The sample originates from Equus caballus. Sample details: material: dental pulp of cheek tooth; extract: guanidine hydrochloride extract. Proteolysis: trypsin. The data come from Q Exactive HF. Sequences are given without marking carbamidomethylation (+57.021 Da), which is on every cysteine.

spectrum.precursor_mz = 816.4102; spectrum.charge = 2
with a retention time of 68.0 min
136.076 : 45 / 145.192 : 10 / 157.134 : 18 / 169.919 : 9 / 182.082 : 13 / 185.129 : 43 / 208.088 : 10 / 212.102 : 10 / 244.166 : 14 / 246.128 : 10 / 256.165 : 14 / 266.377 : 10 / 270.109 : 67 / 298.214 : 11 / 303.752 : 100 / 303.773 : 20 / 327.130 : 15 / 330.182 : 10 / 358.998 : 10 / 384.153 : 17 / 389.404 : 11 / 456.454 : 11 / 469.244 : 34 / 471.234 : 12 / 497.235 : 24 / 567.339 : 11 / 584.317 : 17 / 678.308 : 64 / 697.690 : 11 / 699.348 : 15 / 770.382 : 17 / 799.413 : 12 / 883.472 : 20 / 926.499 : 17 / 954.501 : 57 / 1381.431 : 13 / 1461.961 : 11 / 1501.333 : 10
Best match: VSFHLDALAPGDGGLY, 90%
Mods: none | Molecular formula: C75H110N18O23 | Monoisotopic mass: 1630.7991 Da | Share of listed intensity explained: 48% | Bonds covered: 7 of 15 | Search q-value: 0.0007 | Neutral mass: 1630.806 Da | Termini: one end was not made by the enzyme | Order not shown by the fragments: V1-H4, P10-L15
Matched peaks:
136.076 imm. Y
182.082 y1
256.165 int ALA
270.109 int PGD
327.130 int PGDG
384.153 int PGDGG
471.234 b4
497.235 int PGDGGL
584.317 b5
678.308 y7
699.348 b6
770.382 b7
883.472 b8
954.501 b9